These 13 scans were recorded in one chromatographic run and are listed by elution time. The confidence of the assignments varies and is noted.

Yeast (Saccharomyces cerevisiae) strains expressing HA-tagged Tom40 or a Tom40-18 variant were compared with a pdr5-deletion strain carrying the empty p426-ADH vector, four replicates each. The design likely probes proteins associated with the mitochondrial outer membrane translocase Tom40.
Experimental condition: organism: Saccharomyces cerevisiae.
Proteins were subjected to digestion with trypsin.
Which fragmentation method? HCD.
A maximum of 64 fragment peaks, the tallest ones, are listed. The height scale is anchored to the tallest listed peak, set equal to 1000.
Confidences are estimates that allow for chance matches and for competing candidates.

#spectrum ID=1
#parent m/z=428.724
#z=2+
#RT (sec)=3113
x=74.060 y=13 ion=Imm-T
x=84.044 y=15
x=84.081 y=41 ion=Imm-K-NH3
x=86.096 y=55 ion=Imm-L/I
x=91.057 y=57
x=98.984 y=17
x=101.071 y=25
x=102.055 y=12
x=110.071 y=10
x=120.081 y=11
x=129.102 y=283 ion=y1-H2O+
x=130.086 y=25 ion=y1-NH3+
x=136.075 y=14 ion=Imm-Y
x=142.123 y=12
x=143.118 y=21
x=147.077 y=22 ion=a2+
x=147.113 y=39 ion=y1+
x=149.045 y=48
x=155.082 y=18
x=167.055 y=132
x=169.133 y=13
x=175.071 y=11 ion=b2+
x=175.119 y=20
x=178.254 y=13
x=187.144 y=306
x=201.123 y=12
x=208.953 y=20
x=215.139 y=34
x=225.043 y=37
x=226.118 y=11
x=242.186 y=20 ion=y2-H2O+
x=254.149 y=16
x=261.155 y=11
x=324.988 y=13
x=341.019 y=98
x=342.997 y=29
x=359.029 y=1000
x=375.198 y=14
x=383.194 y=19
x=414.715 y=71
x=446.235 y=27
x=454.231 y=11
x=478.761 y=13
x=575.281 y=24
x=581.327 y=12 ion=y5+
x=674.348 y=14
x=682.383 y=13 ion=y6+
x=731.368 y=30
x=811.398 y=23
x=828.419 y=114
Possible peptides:
#1 SSTSYAIK	0.55
Observed mass: 855.433 Da

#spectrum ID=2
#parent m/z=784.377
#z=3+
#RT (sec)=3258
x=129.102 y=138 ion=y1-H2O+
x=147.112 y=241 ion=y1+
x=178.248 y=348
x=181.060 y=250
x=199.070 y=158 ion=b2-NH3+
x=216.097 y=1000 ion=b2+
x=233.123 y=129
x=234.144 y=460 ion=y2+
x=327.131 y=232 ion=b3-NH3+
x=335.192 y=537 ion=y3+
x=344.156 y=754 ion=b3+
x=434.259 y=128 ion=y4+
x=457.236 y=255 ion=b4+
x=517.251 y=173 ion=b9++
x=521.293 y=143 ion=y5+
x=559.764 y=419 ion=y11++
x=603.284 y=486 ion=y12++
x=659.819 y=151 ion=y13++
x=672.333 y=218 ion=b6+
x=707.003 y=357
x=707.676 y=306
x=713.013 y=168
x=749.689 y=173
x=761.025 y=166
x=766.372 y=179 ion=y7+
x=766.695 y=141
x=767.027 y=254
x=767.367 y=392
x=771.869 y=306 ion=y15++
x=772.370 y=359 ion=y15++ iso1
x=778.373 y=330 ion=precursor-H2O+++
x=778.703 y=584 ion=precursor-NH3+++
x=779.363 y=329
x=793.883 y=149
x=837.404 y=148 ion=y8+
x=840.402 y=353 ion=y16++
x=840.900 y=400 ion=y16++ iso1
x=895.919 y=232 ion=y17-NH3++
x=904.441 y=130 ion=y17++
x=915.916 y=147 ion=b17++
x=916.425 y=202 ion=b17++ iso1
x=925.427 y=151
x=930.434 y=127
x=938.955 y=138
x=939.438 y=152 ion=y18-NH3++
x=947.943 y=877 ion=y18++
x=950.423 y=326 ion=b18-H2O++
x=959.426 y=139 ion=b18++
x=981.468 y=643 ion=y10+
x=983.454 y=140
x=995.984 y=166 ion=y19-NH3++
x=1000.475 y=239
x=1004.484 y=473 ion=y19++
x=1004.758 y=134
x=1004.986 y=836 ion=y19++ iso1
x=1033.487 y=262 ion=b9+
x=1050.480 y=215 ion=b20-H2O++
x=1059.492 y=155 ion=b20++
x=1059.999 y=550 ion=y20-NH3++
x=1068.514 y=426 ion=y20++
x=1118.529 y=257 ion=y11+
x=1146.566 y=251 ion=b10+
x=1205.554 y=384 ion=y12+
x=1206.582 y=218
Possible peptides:
#1 SQQLSQHSHISHGSAC[+71.0371]ASVTSK	0.90
Observed mass: 2350.109 Da

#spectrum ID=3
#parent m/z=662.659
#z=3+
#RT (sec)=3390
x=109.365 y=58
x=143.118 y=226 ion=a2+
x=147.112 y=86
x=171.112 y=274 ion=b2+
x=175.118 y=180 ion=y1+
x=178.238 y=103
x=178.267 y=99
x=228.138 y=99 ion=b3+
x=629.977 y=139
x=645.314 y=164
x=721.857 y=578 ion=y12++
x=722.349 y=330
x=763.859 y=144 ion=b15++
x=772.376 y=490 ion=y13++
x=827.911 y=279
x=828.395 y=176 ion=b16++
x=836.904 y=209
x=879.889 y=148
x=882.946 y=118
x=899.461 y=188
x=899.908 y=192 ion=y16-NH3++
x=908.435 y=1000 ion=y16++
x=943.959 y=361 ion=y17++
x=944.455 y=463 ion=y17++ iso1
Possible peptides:
#1 VAGSQTGTTHTINEEERR	0.90
Modifications: none
Molecular formula: C79H132N28O32
Observed mass: 1984.955 Da
Termini: one end was not made by the enzyme

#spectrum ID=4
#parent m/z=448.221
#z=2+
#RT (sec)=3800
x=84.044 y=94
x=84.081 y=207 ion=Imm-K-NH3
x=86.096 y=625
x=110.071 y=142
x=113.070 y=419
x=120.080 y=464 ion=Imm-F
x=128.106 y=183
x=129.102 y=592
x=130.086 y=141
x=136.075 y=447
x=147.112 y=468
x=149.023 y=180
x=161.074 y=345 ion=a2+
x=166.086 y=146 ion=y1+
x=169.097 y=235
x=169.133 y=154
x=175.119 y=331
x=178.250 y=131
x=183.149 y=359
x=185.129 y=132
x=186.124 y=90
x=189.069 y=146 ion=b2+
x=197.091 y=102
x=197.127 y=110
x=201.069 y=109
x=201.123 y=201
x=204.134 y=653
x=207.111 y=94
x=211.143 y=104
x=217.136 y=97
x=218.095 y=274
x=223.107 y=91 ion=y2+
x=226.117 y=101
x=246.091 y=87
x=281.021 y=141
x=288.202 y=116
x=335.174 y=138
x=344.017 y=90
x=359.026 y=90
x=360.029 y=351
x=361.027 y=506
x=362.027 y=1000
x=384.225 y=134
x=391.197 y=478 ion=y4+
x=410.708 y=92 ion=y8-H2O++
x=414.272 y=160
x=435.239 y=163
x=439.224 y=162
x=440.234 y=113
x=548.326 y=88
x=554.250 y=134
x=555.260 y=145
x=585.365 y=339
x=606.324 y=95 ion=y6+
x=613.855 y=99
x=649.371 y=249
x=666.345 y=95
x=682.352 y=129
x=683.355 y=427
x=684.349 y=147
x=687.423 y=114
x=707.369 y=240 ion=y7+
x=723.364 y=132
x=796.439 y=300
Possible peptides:
#1 GMTSKPAGF	0.70
Observed mass: 894.427 Da

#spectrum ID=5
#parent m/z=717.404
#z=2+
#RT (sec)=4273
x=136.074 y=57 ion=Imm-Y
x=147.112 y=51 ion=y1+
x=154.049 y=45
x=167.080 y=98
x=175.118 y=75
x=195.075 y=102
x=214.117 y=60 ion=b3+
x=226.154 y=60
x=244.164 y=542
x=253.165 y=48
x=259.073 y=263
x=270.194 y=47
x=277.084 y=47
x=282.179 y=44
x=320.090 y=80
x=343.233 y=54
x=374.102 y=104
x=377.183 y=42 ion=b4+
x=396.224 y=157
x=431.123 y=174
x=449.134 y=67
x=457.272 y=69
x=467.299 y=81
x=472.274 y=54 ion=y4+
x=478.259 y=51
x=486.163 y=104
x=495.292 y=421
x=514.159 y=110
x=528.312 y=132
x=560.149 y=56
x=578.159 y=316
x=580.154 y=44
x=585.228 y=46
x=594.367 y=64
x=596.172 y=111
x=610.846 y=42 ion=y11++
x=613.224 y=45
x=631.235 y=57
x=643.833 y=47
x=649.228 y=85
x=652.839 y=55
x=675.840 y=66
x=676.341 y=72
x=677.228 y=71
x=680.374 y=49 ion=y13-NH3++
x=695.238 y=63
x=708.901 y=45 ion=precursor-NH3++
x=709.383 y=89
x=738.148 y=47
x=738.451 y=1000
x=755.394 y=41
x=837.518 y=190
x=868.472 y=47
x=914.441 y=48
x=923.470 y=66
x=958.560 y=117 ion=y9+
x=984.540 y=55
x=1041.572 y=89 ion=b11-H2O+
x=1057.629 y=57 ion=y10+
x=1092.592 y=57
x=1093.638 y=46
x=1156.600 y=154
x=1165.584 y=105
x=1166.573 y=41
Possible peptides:
#1 GGVYVGTLSKPEVK	0.55
Observed mass: 1432.793 Da

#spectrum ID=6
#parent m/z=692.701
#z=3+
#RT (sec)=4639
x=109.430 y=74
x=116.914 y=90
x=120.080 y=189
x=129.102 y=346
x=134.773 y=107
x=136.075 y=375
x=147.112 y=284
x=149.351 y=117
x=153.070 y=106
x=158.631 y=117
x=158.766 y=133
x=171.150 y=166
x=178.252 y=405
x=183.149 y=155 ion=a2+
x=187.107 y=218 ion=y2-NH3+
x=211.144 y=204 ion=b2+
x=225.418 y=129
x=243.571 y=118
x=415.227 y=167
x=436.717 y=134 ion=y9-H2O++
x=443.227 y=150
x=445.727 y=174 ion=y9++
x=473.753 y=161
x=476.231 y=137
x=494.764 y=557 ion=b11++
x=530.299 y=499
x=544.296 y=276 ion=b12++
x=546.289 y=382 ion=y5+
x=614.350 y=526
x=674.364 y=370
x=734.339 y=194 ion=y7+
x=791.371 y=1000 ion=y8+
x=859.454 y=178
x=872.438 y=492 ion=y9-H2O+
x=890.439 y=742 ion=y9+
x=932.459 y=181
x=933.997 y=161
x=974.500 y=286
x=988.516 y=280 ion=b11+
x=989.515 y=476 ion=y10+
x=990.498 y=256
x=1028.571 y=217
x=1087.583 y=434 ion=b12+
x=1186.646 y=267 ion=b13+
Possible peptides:
#1 LPLVGGHEGAGVVVGMGENVKG	0.90
Modifications: none
Molecular formula: C90H150N26O28S
Observed mass: 2075.081 Da
Termini: one end was not made by the enzyme

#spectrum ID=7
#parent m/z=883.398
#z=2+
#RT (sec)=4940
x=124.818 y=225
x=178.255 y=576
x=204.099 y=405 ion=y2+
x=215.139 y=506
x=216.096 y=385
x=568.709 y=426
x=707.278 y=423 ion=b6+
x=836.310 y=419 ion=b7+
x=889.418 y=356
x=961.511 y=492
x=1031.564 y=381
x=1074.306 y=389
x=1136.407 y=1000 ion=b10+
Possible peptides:
#1 M[Oxidation]QSDTQEANDIVTLAN	0.80
Observed mass: 1764.781 Da

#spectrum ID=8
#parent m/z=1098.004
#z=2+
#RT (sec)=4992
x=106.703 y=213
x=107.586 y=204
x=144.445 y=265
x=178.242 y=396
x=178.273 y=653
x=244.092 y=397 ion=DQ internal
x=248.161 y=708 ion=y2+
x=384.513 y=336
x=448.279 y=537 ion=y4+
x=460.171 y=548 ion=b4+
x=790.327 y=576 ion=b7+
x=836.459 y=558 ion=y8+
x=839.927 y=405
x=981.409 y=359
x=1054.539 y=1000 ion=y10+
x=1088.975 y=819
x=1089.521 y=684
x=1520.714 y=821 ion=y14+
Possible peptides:
#1 TDQDSKDSTYSMSSTLSLTK	0.90
Modifications: none
Molecular formula: C89H147N23O39S
Observed mass: 2193.993 Da
Termini: one end was not made by the enzyme

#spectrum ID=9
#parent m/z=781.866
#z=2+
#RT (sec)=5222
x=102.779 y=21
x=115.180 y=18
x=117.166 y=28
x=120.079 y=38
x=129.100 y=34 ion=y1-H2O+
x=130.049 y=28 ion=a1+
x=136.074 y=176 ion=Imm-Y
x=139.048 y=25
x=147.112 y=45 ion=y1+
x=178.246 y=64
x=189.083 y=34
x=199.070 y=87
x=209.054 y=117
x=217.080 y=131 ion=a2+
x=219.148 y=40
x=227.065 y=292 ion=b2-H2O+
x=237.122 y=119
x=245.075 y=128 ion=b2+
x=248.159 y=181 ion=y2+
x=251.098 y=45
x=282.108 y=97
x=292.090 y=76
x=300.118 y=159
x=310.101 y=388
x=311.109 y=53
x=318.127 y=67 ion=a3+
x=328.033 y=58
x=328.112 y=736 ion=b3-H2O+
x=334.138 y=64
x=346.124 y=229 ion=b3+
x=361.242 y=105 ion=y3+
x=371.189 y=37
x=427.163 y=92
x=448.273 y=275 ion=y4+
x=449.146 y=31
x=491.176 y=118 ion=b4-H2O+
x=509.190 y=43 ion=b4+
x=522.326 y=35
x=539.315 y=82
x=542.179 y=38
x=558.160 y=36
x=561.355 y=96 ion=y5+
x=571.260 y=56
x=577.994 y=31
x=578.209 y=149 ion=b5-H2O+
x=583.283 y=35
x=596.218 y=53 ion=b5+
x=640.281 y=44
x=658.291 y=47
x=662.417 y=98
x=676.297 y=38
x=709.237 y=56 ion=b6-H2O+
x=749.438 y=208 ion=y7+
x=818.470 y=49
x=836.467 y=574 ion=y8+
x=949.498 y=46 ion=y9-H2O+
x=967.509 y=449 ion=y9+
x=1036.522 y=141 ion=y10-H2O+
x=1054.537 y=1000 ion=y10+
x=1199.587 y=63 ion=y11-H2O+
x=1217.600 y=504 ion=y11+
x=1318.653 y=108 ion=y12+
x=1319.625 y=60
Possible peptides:
#1 [Acetyl]-DSTYSMSSTLSLTK	0.85
Modifications: acetylation on the N-terminus
Molecular formula: C65H107N15O27S
Observed mass: 1561.717 Da

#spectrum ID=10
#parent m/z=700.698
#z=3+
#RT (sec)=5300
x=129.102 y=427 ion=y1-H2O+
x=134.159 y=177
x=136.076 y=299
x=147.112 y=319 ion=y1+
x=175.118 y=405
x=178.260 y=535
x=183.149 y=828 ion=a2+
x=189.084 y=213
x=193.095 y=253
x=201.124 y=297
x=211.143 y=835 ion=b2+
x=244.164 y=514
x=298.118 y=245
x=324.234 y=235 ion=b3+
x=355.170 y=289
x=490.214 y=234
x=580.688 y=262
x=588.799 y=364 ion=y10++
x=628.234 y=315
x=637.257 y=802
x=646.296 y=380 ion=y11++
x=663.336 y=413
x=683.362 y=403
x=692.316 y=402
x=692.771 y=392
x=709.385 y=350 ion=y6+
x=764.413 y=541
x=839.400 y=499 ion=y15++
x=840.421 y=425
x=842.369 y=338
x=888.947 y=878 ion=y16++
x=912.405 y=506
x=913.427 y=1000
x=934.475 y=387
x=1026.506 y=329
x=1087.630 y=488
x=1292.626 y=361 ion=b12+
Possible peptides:
#1 IPIVGVETN[+0.9840]GC[+71.0371]HVFNTSLK	0.85
Observed mass: 2099.072 Da

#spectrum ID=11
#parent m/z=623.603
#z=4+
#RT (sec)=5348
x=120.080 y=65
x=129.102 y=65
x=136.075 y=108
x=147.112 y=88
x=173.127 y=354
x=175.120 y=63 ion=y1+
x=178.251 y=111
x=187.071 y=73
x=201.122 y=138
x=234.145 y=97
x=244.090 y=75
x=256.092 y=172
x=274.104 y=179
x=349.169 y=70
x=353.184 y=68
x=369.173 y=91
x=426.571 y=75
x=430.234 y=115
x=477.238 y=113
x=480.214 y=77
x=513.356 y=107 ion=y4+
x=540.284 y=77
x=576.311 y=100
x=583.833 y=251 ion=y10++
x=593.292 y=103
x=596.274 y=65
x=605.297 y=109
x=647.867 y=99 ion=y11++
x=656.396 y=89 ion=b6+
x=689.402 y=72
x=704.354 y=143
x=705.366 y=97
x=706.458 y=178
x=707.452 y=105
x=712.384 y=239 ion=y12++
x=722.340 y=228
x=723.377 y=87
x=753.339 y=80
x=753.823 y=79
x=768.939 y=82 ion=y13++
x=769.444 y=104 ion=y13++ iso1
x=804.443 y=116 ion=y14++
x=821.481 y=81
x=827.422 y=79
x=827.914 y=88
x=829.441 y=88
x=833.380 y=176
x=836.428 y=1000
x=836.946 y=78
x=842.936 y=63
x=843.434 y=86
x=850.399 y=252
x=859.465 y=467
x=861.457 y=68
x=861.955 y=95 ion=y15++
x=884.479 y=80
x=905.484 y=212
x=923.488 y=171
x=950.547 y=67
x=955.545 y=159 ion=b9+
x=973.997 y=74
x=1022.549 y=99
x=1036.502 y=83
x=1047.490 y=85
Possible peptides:
#1 KTLLEAIDAIEQPSRPTDKPLR	0.90
Modifications: none
Molecular formula: C109H187N31O35
Observed mass: 2490.383 Da
Termini: one end was not made by the enzyme

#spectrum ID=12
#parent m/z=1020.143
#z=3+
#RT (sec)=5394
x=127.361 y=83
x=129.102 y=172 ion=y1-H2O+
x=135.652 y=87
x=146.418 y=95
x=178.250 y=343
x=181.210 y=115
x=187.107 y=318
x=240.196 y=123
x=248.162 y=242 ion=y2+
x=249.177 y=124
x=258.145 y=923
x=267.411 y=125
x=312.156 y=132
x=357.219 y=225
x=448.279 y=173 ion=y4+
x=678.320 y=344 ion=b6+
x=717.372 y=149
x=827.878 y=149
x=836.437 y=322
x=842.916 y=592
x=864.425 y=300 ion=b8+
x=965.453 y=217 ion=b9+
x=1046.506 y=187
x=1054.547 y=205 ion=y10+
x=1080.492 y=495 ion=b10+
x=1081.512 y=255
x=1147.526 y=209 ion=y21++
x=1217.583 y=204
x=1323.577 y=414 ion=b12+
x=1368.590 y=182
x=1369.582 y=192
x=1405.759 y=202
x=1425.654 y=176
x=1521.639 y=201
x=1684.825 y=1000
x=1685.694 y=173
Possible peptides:
#1 RDGVLDSVTDQDSKDSTYSMSSTLSLTK and a sodium ion in place of a proton (+21.982 Da), position not fixed by the fragments	0.40
Observed mass: 3057.407 Da

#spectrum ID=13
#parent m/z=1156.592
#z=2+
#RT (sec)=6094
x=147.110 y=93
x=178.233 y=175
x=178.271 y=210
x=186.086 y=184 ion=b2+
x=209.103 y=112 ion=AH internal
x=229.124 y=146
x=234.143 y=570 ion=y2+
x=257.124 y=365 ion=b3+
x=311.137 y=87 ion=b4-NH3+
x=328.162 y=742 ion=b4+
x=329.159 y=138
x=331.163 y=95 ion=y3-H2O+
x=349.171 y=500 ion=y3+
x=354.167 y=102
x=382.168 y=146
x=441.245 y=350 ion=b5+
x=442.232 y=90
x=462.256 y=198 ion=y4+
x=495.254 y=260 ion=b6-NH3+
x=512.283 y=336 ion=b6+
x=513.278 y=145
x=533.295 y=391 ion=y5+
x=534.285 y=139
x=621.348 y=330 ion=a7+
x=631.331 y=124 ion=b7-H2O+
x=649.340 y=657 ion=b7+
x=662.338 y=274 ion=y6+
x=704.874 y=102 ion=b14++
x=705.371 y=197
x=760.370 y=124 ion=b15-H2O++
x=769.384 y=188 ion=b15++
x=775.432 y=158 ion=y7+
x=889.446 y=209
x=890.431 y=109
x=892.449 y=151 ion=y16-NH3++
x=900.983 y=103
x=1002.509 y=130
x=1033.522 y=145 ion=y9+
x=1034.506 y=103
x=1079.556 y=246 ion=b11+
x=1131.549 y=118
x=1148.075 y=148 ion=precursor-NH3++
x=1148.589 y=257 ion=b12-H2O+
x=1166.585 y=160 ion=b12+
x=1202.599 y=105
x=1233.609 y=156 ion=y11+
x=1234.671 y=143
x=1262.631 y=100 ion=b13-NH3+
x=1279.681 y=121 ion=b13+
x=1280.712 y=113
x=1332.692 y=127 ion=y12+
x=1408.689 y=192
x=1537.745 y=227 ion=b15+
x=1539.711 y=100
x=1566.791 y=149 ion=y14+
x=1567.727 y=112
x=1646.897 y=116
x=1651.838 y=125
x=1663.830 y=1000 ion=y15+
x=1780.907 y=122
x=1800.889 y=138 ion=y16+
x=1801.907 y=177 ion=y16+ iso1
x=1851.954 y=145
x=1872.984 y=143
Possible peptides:
#1 NAAAIAHPSFVSIEEIEAIDSK	0.99
Modifications: none
Molecular formula: C102H162N26O35
Observed mass: 2311.169 Da
Termini: one end was not made by the enzyme